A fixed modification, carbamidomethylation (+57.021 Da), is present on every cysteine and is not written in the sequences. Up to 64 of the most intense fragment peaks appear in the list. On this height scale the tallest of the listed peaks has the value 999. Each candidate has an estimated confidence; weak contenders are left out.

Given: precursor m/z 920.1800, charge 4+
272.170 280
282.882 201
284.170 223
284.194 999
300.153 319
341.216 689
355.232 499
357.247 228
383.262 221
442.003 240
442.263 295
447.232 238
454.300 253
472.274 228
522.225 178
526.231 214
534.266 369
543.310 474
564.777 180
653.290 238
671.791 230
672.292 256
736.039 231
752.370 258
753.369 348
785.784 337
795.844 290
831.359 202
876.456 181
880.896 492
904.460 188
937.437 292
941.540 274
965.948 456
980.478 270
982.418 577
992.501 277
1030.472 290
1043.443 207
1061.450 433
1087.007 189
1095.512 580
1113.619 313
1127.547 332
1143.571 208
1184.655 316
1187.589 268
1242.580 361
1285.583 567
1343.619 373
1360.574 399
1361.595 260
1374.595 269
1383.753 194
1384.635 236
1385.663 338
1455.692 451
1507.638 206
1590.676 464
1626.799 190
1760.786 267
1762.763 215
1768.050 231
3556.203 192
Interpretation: VNGSCALETEMLSLLEGLGLSCTFIDDFASYHK
Certainty: strong
Alternatives: n/a
Chemical formula: C160H249N39O54S3
Theoretical neutral mass: 3676.7099 Da
Mass error: -5.2 ppm
Intensity explained: 44%
Bonds covered: 16 of 32
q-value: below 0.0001
Taxon: Sparus aurata
Observed mass: 3676.691 Da
Ions assigned:
  284.194 int(LGL)
  341.216 int(GLGL)
  1095.512 y9
  982.418 y8
  880.896 y15(2+)
  1590.676 y13
  965.948 y17(2+)
  1061.450 b10
  1343.619 y11
  534.266 y4
  1242.580 y10
  300.153 int(LEG)
  937.437 y16(2+)
  795.844 y13(2+)
  1030.472 y18(2+)
  1374.595 b13-18
  1760.786 y15
  752.370 y6
  447.232 y3
  284.170 y2
  1043.443 b10-18
  831.359 b8
  1087.007 y19(2+)

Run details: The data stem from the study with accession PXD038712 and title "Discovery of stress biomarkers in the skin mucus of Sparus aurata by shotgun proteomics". Sample: Sparus aurata. Experimental condition: material: skin mucus; treatment: repeated net-handling. The peptides come from proteins digested with trypsin. Acquisition was done on Q Exactive.